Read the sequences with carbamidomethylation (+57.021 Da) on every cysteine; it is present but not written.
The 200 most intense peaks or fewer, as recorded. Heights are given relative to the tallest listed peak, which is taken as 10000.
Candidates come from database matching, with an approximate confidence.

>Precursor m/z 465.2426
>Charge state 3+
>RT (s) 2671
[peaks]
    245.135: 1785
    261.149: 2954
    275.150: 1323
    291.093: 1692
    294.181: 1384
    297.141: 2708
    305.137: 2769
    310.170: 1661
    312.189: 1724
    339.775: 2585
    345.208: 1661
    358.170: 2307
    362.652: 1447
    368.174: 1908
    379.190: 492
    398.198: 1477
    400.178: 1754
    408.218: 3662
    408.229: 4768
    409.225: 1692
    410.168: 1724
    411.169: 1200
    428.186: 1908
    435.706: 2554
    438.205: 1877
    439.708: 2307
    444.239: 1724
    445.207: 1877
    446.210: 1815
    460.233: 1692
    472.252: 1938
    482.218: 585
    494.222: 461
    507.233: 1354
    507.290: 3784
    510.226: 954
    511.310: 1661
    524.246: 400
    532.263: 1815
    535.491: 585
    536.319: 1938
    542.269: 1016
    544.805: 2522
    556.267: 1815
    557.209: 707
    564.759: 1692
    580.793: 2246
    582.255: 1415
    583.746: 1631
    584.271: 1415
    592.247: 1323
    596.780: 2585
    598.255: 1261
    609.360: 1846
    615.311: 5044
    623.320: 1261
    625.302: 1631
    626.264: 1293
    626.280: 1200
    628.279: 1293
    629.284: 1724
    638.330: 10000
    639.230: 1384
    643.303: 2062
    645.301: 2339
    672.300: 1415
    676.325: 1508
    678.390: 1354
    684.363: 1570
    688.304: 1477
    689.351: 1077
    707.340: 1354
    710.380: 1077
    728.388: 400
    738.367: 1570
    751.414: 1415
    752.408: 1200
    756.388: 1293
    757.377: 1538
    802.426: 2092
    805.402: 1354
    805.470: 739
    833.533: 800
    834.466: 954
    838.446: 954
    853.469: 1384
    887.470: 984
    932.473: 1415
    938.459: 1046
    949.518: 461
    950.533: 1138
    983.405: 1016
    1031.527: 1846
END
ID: SNDKPTIMVFNK, probability 90%
Modifications: none
Formula: C61H100N16O19S
Monoisotopic mass: 1392.7071 Da
Bonds covered: 5 of 11
From protein: GTPase HflX (hflX, A0A1J7BV49)
Position in protein: 308-319
Protein's organism: Flavobacterium johnsoniae
Neutral mass: 1392.706 Da
Stretches of unproven order: S1-K4, P5-T6, F10-K12
Explained peaks: 408.229 [y3] | 507.290 [y4] | 638.330 [y5] | 751.414 [y6] | 949.518 [y8] | 445.207 [b4] | 643.303 [b6] | 756.388 [b7] | 834.466 [y7-H2O] | 524.246 [b5-H2O] | 625.302 [b6-H2O] | 626.280 [b6-NH3] | 738.367 [b7-H2O] | 435.706 [b8-NH3++] | 615.311 [b11-H2O++] | 728.388 [a7] | 294.181 [PTI-H2O internal] | 312.189 [PTI internal] | 358.170 [NDK internal]

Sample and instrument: The sample was obtained from Flavobacterium johnsoniae. Conditions of this sample: medium: CYE medium. Cleaved with trypsin. MS/MS acquired on timsTOF Pro.